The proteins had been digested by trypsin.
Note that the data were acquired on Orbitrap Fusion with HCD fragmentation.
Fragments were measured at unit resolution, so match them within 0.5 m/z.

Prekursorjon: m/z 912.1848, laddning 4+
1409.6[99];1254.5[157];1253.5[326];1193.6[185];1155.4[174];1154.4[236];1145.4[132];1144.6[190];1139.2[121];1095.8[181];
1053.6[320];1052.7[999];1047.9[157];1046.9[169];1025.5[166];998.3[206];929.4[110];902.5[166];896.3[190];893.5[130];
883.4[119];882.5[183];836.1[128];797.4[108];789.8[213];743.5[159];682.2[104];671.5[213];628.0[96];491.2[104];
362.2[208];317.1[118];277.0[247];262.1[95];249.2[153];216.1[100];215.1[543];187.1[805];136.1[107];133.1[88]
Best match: TLFEPGEMVRVNDGPFADFNGVVEEVDYEKSR 90%
Share of listed intensity explained: 62% | Bond coverage: 14 of 31
Fragment annotation: y2 = 262.1, y5 = 682.2, y6 = 797.4, y7 = 896.3, y8 = 1025.5, y9 = 1154.4, y10 = 1253.5, y12 = 1409.6, y14^2 = 836.1, y15^2 = 893.5, y16^2 = 929.4, y28^3 = 1052.7, y29^3 = 1095.8, y30^3 = 1144.6, b2 = 215.1, b3 = 362.2, b4 = 491.2, a2 = 187.1, Imm-Y = 136.1, y9 iso1 = 1155.4, y10 iso1 = 1254.5